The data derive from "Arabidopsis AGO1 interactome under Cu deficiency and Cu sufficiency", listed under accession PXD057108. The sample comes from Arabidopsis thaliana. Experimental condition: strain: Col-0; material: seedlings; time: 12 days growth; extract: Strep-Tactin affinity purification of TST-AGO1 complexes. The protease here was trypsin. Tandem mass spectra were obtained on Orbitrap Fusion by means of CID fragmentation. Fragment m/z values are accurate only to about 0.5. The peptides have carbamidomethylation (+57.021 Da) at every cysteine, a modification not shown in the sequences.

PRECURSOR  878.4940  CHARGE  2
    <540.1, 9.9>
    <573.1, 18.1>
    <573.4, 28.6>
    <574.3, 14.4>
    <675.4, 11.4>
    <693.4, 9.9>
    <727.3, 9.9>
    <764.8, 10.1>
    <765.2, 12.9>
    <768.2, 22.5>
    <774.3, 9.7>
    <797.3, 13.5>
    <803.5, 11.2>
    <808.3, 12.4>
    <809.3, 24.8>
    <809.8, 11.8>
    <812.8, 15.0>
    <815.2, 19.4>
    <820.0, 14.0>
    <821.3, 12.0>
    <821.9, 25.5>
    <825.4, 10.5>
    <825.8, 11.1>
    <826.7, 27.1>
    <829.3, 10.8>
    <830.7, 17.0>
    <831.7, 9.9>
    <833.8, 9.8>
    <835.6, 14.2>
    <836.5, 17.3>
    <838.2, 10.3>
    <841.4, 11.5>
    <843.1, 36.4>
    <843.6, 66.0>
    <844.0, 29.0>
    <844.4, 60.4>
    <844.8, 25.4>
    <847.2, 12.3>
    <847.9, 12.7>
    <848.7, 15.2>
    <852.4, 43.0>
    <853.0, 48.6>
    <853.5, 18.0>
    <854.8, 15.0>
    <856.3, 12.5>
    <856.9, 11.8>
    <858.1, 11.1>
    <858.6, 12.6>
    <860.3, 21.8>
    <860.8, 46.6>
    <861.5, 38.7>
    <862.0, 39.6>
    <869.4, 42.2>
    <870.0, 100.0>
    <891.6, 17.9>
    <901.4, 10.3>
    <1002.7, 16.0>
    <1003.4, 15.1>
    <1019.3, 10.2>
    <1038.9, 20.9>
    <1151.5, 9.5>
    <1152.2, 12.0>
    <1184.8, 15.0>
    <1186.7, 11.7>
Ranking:
1. EGGKVVALTGAVTPPGFR [0.90]
Formula: C79H130N22O23; Precursor error: +3.1 ppm; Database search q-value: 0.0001; Measured neutral mass: 1754.973 Da; Order not fixed by the main ion series: E1-V6, A7-T9, A11-T13, P14-R18
Ions assigned:
573.1 y5
844.4 y8
869.4 prec-H2O++
901.4 y9
1186.7 y12